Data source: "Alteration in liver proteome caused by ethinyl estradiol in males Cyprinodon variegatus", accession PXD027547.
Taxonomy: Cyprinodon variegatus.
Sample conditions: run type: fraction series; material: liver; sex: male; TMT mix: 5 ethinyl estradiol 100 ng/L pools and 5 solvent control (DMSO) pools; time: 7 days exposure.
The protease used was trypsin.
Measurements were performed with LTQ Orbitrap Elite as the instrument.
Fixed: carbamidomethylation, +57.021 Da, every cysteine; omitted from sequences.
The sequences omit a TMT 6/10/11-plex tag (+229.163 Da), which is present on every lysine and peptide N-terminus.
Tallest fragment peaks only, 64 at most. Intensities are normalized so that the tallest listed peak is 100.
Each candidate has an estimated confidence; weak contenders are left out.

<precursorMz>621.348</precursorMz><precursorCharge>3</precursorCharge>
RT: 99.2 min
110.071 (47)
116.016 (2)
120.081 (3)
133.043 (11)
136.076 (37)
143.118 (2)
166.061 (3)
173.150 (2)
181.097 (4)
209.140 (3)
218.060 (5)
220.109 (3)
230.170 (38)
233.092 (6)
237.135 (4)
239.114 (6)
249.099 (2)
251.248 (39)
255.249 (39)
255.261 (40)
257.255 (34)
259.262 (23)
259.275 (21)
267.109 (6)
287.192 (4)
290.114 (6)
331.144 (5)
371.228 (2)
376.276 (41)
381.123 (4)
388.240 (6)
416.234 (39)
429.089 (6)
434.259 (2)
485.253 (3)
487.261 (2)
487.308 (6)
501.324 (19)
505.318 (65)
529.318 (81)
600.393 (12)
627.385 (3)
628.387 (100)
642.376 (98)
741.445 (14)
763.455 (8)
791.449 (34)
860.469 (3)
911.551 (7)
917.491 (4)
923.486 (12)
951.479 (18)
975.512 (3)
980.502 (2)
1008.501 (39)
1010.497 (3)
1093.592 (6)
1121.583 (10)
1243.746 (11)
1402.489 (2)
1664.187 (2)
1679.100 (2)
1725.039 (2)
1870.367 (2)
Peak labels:
110.071  imm H
133.043  imm C(cam)
136.076  imm Y
209.140  internal VH-CO
218.060  internal CG
230.170  intact tag
237.135  internal VH
239.114  internal HE-CO
249.099  internal HE-H2O
267.109  internal HE
287.192  b1+
331.144  internal CGL
371.228  y4++
376.276  y1+
381.123  internal YCG
388.240  a2+
416.234  b2+
487.308  y2-H2O+
501.324  a3+
505.318  y2+
529.318  b3+
600.393  a4+
628.387  b4+
642.376  y3+
741.445  y4+
763.455  a5+
791.449  b5+
911.551  y6+
923.486  a6+
951.479  b6+
980.502  a7+
1008.501  b7+
1093.592  a8+
1121.583  b8+
What it could be: {"GEIVYCGLVHEK": "firm"}
Molecular formula: C78[13C]8H138N18[15N]2O23S
Theoretical neutral mass: 1861.0174 Da
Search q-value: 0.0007
Observed mass: 1861.022 Da
Cleavage: one end was not made by the enzyme
Order taken from the database: none